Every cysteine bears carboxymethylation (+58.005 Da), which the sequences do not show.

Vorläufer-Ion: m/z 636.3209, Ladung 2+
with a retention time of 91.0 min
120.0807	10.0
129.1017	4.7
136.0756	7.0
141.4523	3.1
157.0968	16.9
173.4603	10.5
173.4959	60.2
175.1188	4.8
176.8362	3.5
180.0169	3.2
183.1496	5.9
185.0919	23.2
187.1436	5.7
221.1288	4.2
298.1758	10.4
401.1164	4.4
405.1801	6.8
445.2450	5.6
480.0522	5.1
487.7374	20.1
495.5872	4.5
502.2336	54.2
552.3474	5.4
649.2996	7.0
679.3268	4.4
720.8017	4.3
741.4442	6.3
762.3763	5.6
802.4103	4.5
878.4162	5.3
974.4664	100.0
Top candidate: SPIPDLFPPCK
ID confidence: 99%
Molecular formula: C59H90N12O17S | Precursor mass error: +0.4 ppm | Bonds covered: 6 of 10 | Observed mass: 1270.627 Da | Stretches of unproven order: S1-P2, P4-D5, P9-K11
Assigned peaks: 974.4664 is y_8, 502.2336 is y_4, 185.0919 is b_2, 487.7374 is y_8^2, 157.0968 is a_2, 298.1758 is b_3, 120.0807 is Imm-F, 649.2996 is y_5, 405.1801 is y_3, 762.3763 is y_6, 129.1017 is y_1-H2O

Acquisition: Organism: Sus scrofa. Sample conditions: material: vocal fold; treatment: native (not decellularized). Digestion: trypsin. The experiment used Orbitrap Fusion as its mass spectrometer.